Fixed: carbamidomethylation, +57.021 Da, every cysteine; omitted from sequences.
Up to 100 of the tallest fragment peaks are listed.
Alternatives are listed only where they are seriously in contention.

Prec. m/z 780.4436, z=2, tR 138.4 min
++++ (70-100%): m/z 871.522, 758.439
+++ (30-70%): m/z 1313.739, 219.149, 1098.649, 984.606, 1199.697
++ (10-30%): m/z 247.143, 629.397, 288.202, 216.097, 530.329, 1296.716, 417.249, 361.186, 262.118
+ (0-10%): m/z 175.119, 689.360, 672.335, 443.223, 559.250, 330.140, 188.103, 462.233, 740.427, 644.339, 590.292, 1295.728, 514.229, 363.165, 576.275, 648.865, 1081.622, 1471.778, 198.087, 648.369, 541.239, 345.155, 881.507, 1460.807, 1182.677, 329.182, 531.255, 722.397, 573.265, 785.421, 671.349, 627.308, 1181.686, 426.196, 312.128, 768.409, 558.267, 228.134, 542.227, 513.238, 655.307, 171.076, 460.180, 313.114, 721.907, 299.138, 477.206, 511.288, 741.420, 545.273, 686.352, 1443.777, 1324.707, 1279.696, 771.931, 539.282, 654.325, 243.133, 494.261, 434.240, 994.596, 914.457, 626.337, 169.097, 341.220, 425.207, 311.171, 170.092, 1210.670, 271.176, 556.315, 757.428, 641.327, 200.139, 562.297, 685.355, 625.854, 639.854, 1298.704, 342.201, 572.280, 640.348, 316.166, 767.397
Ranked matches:
  VFNTNLIEVLELR (99%)
Monoisotopic mass: 1558.8719 Da
Explained intensity: 88%
From protein: Succinate dehydrogenase flavoprotein subunit (frdA, O66855)
Position in protein: 490-502
Organism: Aquifex aeolicus
Measured neutral mass: 1558.873 Da
Order not shown by the fragments: none
Explained peaks: 175.12 is y1, 188.10 is NT-CO internal, 198.09 is NT-H2O internal, 200.14 is NL-CO internal, 216.10 is NT internal, 219.15 is a2, 228.13 is NL internal, 243.13 is IE internal, 247.14 is b2, 262.12 is FN internal, 271.18 is y2-NH3, 288.20 is y2, 311.17 is TNL-H2O internal, 312.13 is NTN-H2O internal, 329.18 is TNL internal, 330.14 is NTN internal, 341.22 is NLI internal, 342.20 is IEV internal, 345.16 is FNT-H2O internal, 361.19 is b3, 363.17 is FNT internal, 417.25 is y3, 434.24 is a4, 443.22 is NTNL internal, 462.23 is b4, 477.21 is FNTN internal, 530.33 is y4, 558.27 is b5-H2O, 559.25 is b5-NH3, 576.28 is b5, 629.40 is y5, 648.37 is y11-H2O²⁺, 648.87 is y11-NH3²⁺, 671.35 is b6-H2O, 672.34 is b6-NH3, 689.36 is b6, 721.91 is y12-H2O²⁺, 722.40 is y12-NH3²⁺, 740.43 is y6-H2O, 741.42 is y6-NH3, 758.44 is y6, 771.93 is precursor-NH3²⁺, 785.42 is b7-NH3, 871.52 is y7, 914.46 is b8-NH3, 984.61 is y8, 1081.62 is y9-NH3, 1098.65 is y9, 1181.69 is y10-H2O, 1182.68 is y10-NH3, 1199.70 is y10, 1295.73 is y11-H2O, 1296.72 is y11-NH3, 1313.74 is y11, 1443.78 is y12-NH3, 1460.81 is y12

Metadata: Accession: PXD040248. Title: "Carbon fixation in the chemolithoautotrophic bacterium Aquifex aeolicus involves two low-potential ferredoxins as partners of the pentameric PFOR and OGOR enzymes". The material is from Aquifex aeolicus. Digestion: trypsin. MS2 spectra: HCD, acquired on Q Exactive.